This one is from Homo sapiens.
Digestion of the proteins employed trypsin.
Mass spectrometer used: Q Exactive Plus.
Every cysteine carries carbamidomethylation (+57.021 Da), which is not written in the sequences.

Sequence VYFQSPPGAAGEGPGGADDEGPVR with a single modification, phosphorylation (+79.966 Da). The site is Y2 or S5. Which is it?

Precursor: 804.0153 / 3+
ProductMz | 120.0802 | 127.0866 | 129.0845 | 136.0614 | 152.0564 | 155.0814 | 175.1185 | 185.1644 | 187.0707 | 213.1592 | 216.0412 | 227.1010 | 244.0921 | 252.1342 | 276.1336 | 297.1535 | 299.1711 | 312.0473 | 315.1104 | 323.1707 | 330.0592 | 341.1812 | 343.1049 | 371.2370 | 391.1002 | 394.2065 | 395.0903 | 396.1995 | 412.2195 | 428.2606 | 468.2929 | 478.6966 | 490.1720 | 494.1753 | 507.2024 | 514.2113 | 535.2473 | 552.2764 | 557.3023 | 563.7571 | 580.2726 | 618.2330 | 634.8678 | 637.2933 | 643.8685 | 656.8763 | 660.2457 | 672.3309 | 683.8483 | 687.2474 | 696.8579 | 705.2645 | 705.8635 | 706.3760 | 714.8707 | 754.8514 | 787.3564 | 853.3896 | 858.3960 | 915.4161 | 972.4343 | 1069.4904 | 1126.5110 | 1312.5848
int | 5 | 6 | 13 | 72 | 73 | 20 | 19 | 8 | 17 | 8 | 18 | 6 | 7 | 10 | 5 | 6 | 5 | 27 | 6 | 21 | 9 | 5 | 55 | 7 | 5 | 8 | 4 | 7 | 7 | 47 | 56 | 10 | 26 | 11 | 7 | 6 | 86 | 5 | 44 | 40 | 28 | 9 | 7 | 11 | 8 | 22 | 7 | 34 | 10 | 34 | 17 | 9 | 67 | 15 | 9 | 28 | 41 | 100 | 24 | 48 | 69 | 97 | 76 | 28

The site is Y2, that is, VY(ph)FQSPPGAAGEGPGGADDEGPVR. b2 at 343.1049, b3 at 490.1720 and b4 at 618.2330: consistent with Y2, not with S5.

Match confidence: almost certain, 99%
Annotation:
m/z 853.3896: y19++
m/z 1069.4904: y11
m/z 535.2473: y11++
m/z 1126.5110: y12
m/z 972.4343: y10
m/z 343.1049: b2
m/z 915.4161: y9
m/z 428.2606: y4
m/z 557.3023: y5
m/z 787.3564: y7
m/z 563.7571: y12++
m/z 672.3309: y6
m/z 687.2474: b5-H2O
m/z 1312.5848: y14
m/z 490.1720: b3
m/z 858.3960: y8
m/z 323.1707: int. PPGA
m/z 155.0814: int. PG
m/z 175.1185: y1
m/z 216.0412: imm. Y(ph)
m/z 187.0707: int. GE
m/z 129.0845: y2-NH3++
m/z 252.1342: int. PPG
m/z 618.2330: b4
m/z 705.2645: b5
m/z 394.2065: int. PPGAA
m/z 371.2370: y3
m/z 244.0921: int. GEG
m/z 297.1535: int. PGAA
m/z 127.0866: int. PG-CO
m/z 315.1104: a2
m/z 120.0802: imm. F
m/z 276.1336: int. FQ